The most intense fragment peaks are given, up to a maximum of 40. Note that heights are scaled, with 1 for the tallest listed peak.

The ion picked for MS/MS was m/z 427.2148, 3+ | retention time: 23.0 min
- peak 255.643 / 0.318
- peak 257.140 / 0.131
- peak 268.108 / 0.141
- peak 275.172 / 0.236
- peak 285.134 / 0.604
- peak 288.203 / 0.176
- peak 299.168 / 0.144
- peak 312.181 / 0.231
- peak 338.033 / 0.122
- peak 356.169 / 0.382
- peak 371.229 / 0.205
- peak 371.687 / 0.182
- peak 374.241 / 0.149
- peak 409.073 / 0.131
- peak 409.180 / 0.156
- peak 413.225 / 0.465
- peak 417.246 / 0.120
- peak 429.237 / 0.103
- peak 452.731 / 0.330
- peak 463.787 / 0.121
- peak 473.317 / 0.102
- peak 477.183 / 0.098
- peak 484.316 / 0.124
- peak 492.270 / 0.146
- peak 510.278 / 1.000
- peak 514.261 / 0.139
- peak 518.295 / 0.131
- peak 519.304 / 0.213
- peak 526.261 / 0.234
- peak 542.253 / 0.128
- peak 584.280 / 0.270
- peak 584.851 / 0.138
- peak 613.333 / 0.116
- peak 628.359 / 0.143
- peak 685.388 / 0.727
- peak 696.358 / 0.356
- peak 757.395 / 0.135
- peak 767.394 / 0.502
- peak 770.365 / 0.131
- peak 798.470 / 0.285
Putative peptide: DIFHAWPTHR
Confidence in the match: low
Other possibilities: DLFHAWPTHR (low)
These differ only by I and L, which have the same mass.
Fragment annotation, taking the likeliest candidate:
- y4^2+, 255.643
- FH-CO internal, 257.140
- FH internal, 285.134
- y2, 312.181
- FHA internal, 356.169
- y3, 413.225
- y7^2+, 452.731
- y4-H2O, 492.270
- y4, 510.278
- y8^2+, 526.261
- FHAW internal, 542.253
- b5, 584.280
- y5, 696.358
- y6, 767.394
- b6, 770.365
Further peaks fit a co-eluting peptide: LLEKLPDVVAGK [z=3] - y3 275.172, y4 374.241, b4 484.316, y7 685.388, y8 798.470

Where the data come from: Source species: Myxococcus xanthus. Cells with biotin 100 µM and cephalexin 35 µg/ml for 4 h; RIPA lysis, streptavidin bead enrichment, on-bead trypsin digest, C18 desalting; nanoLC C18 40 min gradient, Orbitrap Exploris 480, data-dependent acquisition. Conditions of this sample: material: cells; treatment: biotin 100 µM and cephalexin 35 µg/ml; time: 4 h; medium: 1% CTT liquid medium; extract: streptavidin enrichment of biotinylated proteins, on-bead tryptic digest. Digestion was done with trypsin. MS instrument: Orbitrap Exploris 480 | fragmentation: HCD.